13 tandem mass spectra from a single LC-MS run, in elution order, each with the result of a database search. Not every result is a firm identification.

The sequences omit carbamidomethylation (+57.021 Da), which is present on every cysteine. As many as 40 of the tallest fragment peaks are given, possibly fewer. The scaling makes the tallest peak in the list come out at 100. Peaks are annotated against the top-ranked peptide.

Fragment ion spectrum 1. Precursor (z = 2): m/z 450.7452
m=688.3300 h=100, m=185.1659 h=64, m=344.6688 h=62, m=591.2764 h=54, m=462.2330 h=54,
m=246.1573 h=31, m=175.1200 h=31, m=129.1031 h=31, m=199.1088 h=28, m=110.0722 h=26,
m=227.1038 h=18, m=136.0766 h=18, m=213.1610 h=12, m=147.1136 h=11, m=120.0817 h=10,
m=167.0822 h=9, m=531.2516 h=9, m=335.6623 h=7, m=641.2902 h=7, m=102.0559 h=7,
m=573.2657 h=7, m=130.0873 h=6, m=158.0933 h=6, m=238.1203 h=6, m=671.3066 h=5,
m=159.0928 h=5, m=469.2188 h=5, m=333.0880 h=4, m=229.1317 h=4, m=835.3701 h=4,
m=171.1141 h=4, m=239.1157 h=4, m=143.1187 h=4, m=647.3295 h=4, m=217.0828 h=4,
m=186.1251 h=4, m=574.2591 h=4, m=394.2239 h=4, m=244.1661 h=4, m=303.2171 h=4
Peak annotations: 175.1200 -> y1 | 246.1573 -> y2 | 462.2330 -> y4 | 591.2764 -> y5 | 688.3300 -> y6 | 344.6688 -> y6²⁺ | 213.1610 -> b2 | 158.0933 -> y1-NH3 | 229.1317 -> y2-NH3 | 573.2657 -> y5-H2O | 671.3066 -> y6-NH3 | 335.6623 -> y6-H2O²⁺ | 185.1659 -> a2 | 199.1088 -> internal-PE-CO | 217.0828 -> internal-ES | 227.1038 -> internal-PE | 102.0559 -> immonium E
Candidate: VLPESEAR - confident, 99%
Chemical formula: C38H65N11O14; Mass error: +5.1 ppm; Bonds covered: 5 of 7; Residues the ladder does not order: V1-L2, S5-E6

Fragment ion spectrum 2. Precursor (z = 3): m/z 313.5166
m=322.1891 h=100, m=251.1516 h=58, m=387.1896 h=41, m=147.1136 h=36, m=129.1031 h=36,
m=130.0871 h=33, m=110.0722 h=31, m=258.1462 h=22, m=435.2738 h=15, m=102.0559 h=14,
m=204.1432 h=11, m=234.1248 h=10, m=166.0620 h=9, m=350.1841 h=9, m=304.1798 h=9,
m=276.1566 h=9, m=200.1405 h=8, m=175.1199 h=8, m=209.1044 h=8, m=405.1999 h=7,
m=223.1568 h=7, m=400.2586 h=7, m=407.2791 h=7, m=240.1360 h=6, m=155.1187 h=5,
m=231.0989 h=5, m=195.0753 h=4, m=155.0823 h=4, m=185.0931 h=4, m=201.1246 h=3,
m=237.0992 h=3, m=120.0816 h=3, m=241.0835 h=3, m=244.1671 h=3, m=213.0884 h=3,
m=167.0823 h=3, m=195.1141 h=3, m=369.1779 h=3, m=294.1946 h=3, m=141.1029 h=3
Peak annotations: 147.1136 -> y1 | 276.1566 -> y2 | 405.1999 -> y3 | 251.1516 -> b2 | 322.1891 -> b3 | 435.2738 -> b4 | 129.1031 -> y1-H2O | 130.0871 -> y1-NH3 | 258.1462 -> y2-H2O | 387.1896 -> y3-H2O | 304.1798 -> b3-H2O | 223.1568 -> a2 | 294.1946 -> a3 | 407.2791 -> a4 | 209.1044 -> internal-HA | 102.0559 -> immonium E | 110.0722 -> immonium H
Candidate: LHALVEEK - confident, 99%
Chemical formula: C42H71N11O13; Mass error: +5.0 ppm; Bonds covered: 6 of 7; Residues the ladder does not order: L1-H2

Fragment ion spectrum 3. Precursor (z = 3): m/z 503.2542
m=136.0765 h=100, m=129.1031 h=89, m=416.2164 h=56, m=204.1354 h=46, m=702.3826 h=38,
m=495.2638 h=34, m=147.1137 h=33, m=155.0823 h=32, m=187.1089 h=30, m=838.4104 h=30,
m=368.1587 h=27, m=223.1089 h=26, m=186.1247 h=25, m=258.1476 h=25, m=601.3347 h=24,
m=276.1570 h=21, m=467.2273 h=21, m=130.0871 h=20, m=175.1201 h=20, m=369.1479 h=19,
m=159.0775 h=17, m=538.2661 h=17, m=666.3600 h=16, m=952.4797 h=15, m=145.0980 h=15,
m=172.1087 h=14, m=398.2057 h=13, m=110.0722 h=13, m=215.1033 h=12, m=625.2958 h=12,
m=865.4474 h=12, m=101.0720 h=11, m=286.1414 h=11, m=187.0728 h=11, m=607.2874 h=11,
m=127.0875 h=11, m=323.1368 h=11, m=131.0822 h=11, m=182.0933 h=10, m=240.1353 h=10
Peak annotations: 147.1137 -> y1 | 204.1354 -> y2 | 416.2164 -> y4 | 601.3347 -> y6 | 702.3826 -> y7 | 865.4474 -> y8 | 952.4797 -> y9 | 129.1031 -> y1-H2O | 130.0871 -> y1-NH3 | 186.1247 -> y2-H2O | 187.1089 -> y2-NH3 | 398.2057 -> y4-H2O | 182.0933 -> b2-H2O | 368.1587 -> b4-H2O | 467.2273 -> b5-H2O | 538.2661 -> b6-H2O | 625.2958 -> b7-H2O | 101.0720 -> a1 | 172.1087 -> a2 | 131.0822 -> internal-AS-CO | 159.0775 -> internal-AS | 187.0728 -> internal-AD | 215.1033 -> internal-DV | 240.1353 -> internal-VAS-H2O | 258.1476 -> internal-VAS | 286.1414 -> internal-ADV | 136.0765 -> immonium Y
Candidate: QAADVASYTGKPDGK - confident, 99%
Chemical formula: C64H102N18O24; Mass error: +6.2 ppm; Bonds covered: 7 of 14; Residues the ladder does not order: Q1-A6, G10-K11, P12-D13

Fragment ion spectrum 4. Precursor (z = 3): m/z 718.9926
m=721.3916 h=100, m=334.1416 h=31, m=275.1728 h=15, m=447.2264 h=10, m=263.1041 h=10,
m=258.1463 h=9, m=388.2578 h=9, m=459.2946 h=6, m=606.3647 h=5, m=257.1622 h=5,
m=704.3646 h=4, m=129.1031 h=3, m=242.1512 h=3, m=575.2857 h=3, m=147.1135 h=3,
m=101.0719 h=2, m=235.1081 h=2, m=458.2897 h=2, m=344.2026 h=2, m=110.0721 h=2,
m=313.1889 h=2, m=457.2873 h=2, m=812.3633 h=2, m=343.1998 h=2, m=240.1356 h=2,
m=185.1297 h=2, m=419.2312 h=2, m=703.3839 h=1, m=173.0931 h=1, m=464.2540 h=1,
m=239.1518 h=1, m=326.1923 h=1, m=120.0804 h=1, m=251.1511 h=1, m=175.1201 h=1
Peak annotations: 175.1201 -> y1 | 812.3633 -> y12²⁺ | 173.0931 -> b2 | 110.0721 -> immonium H | 120.0804 -> immonium F
Candidate: TAACKPFDHHFHECIER - possible, 60%

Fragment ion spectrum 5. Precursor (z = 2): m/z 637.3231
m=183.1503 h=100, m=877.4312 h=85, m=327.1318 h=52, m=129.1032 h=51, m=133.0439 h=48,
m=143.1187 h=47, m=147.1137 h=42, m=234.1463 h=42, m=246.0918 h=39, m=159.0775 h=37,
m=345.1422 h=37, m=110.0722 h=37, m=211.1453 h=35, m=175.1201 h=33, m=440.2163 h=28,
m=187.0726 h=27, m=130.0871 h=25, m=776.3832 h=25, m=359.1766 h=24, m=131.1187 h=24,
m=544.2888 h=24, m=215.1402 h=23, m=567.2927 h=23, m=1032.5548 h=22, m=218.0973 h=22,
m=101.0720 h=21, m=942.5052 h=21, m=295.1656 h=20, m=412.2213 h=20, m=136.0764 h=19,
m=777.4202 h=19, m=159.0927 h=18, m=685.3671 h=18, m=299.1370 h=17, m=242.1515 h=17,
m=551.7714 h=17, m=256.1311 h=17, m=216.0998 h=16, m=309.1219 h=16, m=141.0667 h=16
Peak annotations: 147.1137 -> y1 | 234.1463 -> y2 | 776.3832 -> y7 | 877.4312 -> y8 | 544.2888 -> y10²⁺ | 187.0726 -> b2 | 129.1032 -> y1-H2O | 130.0871 -> y1-NH3 | 159.0775 -> a2 | 256.1311 -> a3 | 101.0720 -> immonium Q
Candidate: GEPITGQIDESK - probable, 90%
Chemical formula: C53H88N14O22; Mass error: +9.3 ppm; Bonds covered: 5 of 11; Residues the ladder does not order: G1-E2, P3-I4, G6-E10

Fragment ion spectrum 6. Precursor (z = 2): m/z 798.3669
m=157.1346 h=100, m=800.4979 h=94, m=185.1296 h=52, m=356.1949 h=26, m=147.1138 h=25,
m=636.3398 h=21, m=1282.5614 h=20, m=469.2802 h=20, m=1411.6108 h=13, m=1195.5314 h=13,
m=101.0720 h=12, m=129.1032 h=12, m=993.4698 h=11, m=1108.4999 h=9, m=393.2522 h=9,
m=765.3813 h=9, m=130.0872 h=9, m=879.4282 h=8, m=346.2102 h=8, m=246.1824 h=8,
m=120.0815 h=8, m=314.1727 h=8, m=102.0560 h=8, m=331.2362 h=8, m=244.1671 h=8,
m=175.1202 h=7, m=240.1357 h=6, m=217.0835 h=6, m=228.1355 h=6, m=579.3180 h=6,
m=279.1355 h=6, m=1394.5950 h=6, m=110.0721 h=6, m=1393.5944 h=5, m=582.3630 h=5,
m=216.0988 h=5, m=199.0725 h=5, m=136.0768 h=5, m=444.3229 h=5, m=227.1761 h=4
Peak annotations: 147.1138 -> y1 | 246.1824 -> y2 | 393.2522 -> y3 | 579.3180 -> y5 | 636.3398 -> y6 | 765.3813 -> y7 | 879.4282 -> y8 | 993.4698 -> y9 | 1108.4999 -> y10 | 1195.5314 -> y11 | 1282.5614 -> y12 | 1411.6108 -> y13 | 185.1296 -> b2 | 314.1727 -> b3 | 129.1032 -> y1-H2O | 130.0872 -> y1-NH3 | 1393.5944 -> y13-H2O | 157.1346 -> a2 | 199.0725 -> internal-ES-H2O | 217.0835 -> internal-ES | 102.0560 -> immonium E | 120.0815 -> immonium F | 1394.5950 -> y13-H2O isotope
Candidate: AIESSDNNEGGEFVK - confident, 99%
Chemical formula: C66H102N18O28; Mass error: +5.1 ppm; Bonds covered: 12 of 14; Residues the ladder does not order: A1-I2, G11-E12

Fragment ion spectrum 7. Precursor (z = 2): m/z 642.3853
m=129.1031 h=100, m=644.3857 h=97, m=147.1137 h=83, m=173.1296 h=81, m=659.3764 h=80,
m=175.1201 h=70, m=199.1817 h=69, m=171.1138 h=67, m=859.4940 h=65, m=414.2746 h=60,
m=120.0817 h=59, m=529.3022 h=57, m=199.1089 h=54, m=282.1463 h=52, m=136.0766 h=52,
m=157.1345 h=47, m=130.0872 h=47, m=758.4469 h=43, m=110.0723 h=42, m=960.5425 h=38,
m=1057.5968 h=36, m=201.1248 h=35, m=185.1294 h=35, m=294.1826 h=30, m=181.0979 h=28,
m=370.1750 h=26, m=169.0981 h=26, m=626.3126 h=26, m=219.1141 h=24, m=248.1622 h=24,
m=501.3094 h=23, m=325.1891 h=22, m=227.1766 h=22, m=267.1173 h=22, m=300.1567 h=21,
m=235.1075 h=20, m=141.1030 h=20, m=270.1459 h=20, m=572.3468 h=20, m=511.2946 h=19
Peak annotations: 147.1137 -> y1 | 414.2746 -> y4 | 501.3094 -> y5 | 572.3468 -> y6 | 659.3764 -> y7 | 758.4469 -> y8 | 859.4940 -> y9 | 960.5425 -> y10 | 1057.5968 -> y11 | 529.3022 -> y11²⁺ | 227.1766 -> b2 | 129.1031 -> y1-H2O | 130.0872 -> y1-NH3 | 199.1817 -> a2 | 282.1463 -> internal-PTT-H2O | 300.1567 -> internal-PTT
Candidate: LLPTTVSASPAVK - confident, 99%
Chemical formula: C58H102N14O18; Mass error: +5.0 ppm; Bonds covered: 9 of 12; Residues the ladder does not order: P10-V12

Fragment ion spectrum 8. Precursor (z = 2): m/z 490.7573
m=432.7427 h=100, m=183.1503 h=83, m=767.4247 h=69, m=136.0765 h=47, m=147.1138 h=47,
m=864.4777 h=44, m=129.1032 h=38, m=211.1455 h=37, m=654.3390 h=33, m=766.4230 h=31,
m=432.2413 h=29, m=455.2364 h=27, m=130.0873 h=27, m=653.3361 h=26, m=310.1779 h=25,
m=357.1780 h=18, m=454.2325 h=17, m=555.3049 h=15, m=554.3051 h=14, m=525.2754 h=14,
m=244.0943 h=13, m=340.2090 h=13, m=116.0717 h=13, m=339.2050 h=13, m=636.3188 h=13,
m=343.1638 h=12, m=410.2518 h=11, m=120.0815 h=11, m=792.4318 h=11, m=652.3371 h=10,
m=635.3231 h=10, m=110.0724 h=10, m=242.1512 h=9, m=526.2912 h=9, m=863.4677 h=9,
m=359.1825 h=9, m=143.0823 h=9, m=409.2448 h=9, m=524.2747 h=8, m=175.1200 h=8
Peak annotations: 175.1200 -> y1 | 339.2050 -> y5²⁺ | 792.4318 -> y6 | 120.0815 -> immonium F
Candidate: STDEIIFR - probable, 90%
Chemical formula: C43H69N11O15; Mass error: +2.6 ppm; Bonds covered: 3 of 7; Residues the ladder does not order: S1-T2, E4-F7

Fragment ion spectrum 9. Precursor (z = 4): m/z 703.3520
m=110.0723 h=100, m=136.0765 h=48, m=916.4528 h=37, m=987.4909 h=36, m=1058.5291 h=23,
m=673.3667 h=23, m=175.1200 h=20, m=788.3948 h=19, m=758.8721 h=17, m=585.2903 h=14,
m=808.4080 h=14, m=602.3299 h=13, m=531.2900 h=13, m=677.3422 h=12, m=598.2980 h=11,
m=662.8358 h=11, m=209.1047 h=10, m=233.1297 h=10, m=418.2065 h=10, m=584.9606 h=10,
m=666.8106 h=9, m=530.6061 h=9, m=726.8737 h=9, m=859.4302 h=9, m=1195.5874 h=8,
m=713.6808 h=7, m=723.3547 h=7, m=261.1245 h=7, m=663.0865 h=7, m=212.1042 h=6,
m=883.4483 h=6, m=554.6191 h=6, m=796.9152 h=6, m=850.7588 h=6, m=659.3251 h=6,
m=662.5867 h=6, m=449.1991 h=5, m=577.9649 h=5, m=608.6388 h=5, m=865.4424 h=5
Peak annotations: 175.1200 -> y1 | 418.2065 -> y3 | 531.2900 -> y4 | 602.3299 -> y5 | 673.3667 -> y6 | 788.3948 -> y7 | 859.4302 -> y8 | 916.4528 -> y9 | 987.4909 -> y10 | 1058.5291 -> y11 | 1195.5874 -> y12 | 598.2980 -> y12²⁺ | 796.9152 -> y16²⁺ | 865.4424 -> y17²⁺ | 850.7588 -> y24³⁺ | 662.5867 -> y25⁴⁺ | 261.1245 -> b2 | 449.1991 -> b7²⁺ | 666.8106 -> b11²⁺ | 723.3547 -> b12²⁺ | 758.8721 -> b13²⁺ | 808.4080 -> b14²⁺ | 584.9606 -> b15³⁺ | 608.6388 -> b16³⁺ | 233.1297 -> a2 | 209.1047 -> internal-AH | 212.1042 -> internal-PN | 110.0723 -> immonium H | 136.0765 -> immonium Y | 585.2903 -> b15³⁺ isotope | 662.8358 -> y25⁴⁺ isotope | 663.0865 -> y25⁴⁺ 2nd isotope
Candidate: YPNQQEHLAHNIAVHAAGADAAIQDR - confident, 99%
Chemical formula: C120H184N40O39; Mass error: +5.1 ppm; Bonds covered: 19 of 25; Residues the ladder does not order: N3-H7, L8-A9, Q24-D25

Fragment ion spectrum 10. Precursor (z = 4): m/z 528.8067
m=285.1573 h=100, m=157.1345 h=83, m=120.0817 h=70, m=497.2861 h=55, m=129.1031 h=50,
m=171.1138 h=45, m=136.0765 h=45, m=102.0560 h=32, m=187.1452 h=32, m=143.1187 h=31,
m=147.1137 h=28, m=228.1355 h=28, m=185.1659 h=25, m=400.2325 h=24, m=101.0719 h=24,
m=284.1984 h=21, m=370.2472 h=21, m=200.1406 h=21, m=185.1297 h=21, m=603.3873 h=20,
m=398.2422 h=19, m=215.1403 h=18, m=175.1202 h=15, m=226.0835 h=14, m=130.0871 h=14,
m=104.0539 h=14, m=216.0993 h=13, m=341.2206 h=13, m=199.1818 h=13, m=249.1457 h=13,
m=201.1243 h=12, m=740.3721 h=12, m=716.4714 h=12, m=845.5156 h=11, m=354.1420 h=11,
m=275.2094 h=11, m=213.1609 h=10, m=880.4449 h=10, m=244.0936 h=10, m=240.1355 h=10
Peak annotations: 147.1137 -> y1 | 275.2094 -> y2 | 603.3873 -> y5 | 716.4714 -> y6 | 845.5156 -> y7 | 185.1297 -> b2 | 129.1031 -> y1-H2O | 130.0871 -> y1-NH3 | 157.1345 -> a2 | 101.0719 -> immonium Q | 102.0560 -> immonium E
Candidate: AIENQIIKDELEISQIKK - probable, 90%
Chemical formula: C93H162N24O31; Mass error: +6.6 ppm; Bonds covered: 6 of 17; Residues the ladder does not order: A1-I2, E3-L11, S14-I16

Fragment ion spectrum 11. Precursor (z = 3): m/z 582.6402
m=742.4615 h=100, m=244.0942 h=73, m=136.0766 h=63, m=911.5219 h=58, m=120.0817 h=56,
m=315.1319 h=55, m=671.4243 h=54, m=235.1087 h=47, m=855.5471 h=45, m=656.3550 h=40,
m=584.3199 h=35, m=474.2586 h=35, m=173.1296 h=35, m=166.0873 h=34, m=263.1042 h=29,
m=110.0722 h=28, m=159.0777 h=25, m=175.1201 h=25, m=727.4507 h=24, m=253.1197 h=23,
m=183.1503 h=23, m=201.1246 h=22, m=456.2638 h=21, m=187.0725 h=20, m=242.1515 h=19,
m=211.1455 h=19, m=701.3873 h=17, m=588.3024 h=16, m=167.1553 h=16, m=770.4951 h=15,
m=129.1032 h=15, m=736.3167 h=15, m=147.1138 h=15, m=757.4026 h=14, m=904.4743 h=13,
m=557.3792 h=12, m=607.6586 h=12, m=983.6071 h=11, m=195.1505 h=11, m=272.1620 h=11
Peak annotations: 147.1138 -> y1 | 474.2586 -> y4 | 588.3024 -> y5 | 701.3873 -> y6 | 911.5219 -> y8 | 456.2638 -> y8²⁺ | 201.1246 -> b2 | 736.3167 -> b6 | 129.1032 -> y1-H2O | 173.1296 -> a2 | 136.0766 -> immonium Y
Candidate: SLEENYVPLINPTEK - confident, 99%
Chemical formula: C78H124N18O27; Mass error: +6.0 ppm; Bonds covered: 7 of 14; Residues the ladder does not order: S1-L2, E3-Y6, P8-L9, P12-E14

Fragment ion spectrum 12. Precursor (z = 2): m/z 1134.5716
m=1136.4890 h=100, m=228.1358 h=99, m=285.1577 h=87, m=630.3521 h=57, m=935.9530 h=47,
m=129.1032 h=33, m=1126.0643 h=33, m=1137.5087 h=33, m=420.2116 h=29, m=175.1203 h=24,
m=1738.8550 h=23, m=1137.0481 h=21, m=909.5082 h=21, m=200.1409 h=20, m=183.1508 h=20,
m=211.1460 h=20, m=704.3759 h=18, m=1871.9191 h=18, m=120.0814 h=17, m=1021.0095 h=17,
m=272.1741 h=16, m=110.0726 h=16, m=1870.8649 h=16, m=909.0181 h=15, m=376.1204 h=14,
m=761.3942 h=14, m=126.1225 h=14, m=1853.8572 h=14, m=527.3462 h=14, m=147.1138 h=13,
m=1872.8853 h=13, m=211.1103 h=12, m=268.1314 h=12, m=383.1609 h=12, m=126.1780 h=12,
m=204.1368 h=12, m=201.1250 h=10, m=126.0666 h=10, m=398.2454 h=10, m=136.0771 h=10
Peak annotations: 175.1203 -> y1 | 272.1741 -> y2 | 527.3462 -> y4 | 935.9530 -> y15²⁺ | 1021.0095 -> y17²⁺ | 228.1358 -> b2 | 285.1577 -> b3 | 398.2454 -> b4 | 211.1103 -> b2-NH3 | 268.1314 -> b3-NH3 | 200.1409 -> a2 | 1126.0643 -> parent-NH3²⁺ | 183.1508 -> internal-IP-CO | 211.1460 -> internal-IP | 120.0814 -> immonium F | 136.0771 -> immonium Y
Candidate: NLGIPIFFSEYGCNEVRPR - probable, 90%
Chemical formula: C102H154N28O29S; Mass error: +5.7 ppm; Bonds covered: 6 of 18; Residues the ladder does not order: N1-L2, P5-E15, V16-R17

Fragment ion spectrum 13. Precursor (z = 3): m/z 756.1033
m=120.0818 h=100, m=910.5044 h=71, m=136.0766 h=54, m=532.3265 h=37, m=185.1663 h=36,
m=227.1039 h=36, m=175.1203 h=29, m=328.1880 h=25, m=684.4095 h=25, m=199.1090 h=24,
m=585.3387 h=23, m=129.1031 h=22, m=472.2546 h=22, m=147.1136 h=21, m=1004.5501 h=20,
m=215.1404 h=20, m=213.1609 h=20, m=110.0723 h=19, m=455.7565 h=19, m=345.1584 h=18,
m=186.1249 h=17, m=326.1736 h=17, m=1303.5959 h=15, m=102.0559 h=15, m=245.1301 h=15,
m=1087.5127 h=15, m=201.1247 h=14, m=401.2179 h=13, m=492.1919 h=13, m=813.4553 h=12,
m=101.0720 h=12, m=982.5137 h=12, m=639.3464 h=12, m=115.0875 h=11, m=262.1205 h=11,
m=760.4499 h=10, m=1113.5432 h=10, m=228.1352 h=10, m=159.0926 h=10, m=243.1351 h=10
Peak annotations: 175.1203 -> y1 | 401.2179 -> y3 | 472.2546 -> y4 | 585.3387 -> y5 | 684.4095 -> y6 | 813.4553 -> y7 | 910.5044 -> y8 | 455.7565 -> y8²⁺ | 213.1609 -> b2 | 328.1880 -> b3 | 185.1663 -> a2 | 199.1090 -> internal-PE-CO | 227.1039 -> internal-PE | 245.1301 -> internal-PF | 326.1736 -> internal-PEV | 102.0559 -> immonium E | 120.0818 -> immonium F
Candidate: VLDLVKPFSPFLPEVIAPER - probable, 90%
Chemical formula: C109H172N24O28; Mass error: +4.8 ppm; Bonds covered: 9 of 19; Residues the ladder does not order: V1-L2, L4-L12, P18-E19

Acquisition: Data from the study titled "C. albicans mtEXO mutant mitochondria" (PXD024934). Sample origin: Candida albicans. The sample: material: isolated mitochondria; extract: FASP trypsin digest. Digestion protease: trypsin. Spectra from LTQ Orbitrap Elite, fragmentation method HCD.